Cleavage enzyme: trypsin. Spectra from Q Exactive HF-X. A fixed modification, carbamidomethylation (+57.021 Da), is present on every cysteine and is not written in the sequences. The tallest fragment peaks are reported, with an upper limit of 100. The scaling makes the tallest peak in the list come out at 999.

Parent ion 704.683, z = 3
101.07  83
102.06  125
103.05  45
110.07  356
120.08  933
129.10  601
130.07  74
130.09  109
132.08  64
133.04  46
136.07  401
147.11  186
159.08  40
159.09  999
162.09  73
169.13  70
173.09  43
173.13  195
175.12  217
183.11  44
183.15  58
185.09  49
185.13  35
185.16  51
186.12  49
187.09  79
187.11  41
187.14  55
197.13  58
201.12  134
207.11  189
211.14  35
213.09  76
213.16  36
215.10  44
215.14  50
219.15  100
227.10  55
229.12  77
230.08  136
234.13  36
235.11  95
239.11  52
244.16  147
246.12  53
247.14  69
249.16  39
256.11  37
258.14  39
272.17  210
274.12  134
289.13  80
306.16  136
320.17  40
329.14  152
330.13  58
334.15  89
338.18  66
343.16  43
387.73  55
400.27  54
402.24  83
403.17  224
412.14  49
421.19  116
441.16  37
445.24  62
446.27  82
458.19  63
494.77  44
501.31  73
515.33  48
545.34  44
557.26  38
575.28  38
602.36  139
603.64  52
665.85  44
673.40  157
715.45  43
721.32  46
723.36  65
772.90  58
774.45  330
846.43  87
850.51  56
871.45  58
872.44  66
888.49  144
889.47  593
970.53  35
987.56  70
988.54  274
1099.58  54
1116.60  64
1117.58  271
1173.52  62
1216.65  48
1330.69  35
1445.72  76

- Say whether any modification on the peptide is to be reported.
  Modifications to report: none.

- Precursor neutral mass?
  Taking the proton mass 1.00728 off the m/z and then multiplying by 3 gives 2111.027 Da.

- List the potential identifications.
  FSWFVDDVEVNTATTKPR
Probability: 0.99

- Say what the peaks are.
  159.09 immonium W, 120.08 immonium F, 774.45 y7, 403.17 b3-18, 175.12 y1, 272.17 y2, 207.11 a2, 673.40 y6, 888.49 y8, 602.36 y5, 102.06 immonium E, 421.19 b3, 235.11 b2, 846.43 y15^2, 1445.72 y13, 501.31 y4, 987.56 y9, 723.36 y13^2, 1116.60 y10, 330.13 int(VDD), 772.90 y14^2, 387.73 y7^2, 400.27 y3, 1099.58 y10-17, 665.85 y12^2, 343.16 int(EVN), 970.53 y9-17, 1330.69 y12

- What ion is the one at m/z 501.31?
  Ion: y4. m/z: 501.31. Corresponds to the last 4 residues (TKPR), charge 1+.